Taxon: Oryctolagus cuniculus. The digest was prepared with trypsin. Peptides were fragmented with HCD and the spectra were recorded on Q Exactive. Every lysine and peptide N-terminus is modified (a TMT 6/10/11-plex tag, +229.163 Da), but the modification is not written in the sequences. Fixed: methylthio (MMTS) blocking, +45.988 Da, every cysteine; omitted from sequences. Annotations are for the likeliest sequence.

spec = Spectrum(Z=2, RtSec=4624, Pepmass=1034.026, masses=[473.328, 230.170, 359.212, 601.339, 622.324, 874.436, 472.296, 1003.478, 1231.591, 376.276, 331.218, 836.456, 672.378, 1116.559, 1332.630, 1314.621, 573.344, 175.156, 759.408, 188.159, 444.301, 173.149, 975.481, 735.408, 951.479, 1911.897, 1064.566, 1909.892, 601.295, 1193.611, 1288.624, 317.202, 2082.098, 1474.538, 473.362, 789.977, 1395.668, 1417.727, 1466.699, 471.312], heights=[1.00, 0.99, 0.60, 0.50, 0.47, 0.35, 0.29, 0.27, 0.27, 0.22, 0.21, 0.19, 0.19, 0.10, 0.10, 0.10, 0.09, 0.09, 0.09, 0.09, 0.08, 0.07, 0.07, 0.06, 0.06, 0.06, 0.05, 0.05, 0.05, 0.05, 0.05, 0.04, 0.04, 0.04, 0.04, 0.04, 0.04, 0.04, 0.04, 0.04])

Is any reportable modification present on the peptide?
None to report.

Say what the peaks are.
y1 +K at 376.28 | y2 +P at 473.33 | y3 +C at 622.32 | y4 +I at 735.41 | y5 +T at 836.46 | y6 +D at 951.48 | y7 +L at 1064.57 | y8 +E at 1193.61 | y10 +SD at 1395.67 | y11 +A at 1466.70 | b1 +E at 359.21 | b2 +L at 472.30 | b3 +E at 601.34 | b4 +A at 672.38 | b5 +S at 759.41 | b6 +D at 874.44 | b7 +E at 1003.48 | b8 +L at 1116.56 | b9 +D at 1231.59 | b10 +T at 1332.63 | b10-H2O at 1314.62 | a1 at 331.22 | a2 at 444.30 | a3 at 573.34 | a7 at 975.48 | cleaved tag at 230.17

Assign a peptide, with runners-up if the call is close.
ELEASDELDTICPK (almost certain)